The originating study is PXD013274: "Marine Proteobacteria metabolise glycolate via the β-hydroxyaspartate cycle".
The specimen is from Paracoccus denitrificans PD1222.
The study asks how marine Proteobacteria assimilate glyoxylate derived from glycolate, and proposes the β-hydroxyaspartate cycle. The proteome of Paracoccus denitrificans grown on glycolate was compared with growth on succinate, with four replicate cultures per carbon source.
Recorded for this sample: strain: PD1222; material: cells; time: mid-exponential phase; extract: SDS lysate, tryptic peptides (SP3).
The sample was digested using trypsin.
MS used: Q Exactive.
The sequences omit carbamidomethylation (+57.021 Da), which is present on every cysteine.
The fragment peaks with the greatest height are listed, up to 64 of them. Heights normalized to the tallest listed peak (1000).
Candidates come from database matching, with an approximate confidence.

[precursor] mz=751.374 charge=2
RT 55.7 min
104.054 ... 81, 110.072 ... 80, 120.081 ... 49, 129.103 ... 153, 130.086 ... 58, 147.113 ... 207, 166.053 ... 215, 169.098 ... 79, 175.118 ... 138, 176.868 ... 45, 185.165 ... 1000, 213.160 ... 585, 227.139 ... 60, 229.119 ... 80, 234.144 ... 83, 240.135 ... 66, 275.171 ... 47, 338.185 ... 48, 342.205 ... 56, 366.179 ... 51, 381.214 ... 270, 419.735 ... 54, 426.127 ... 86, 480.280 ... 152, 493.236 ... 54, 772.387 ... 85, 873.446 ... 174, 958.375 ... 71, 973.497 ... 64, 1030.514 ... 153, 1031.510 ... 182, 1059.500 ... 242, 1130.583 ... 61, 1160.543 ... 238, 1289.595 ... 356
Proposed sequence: IVETGETYEVFSK (very strong, 99%)
Modified residues: none; Elemental formula: C68H104N14O24; Matched intensity: 71%; Neutral mass: 1500.733 Da; Order taken from the database: I1-V2, G5-E6, Y8-E9
Identified fragments:
- a2, 185.165
- b2, 213.160
- y11, 1289.595
- y3, 381.214
- y9, 1059.500
- y10, 1160.543
- y1, 147.113
- y7, 873.446
- y1-H2O, 129.103
- y4, 480.280
- y6, 772.387
- y2, 234.144
- int VE, 229.119
- y1-NH3, 130.086
- b3, 342.205
- y8-NH3^2, 493.236
- imm F, 120.081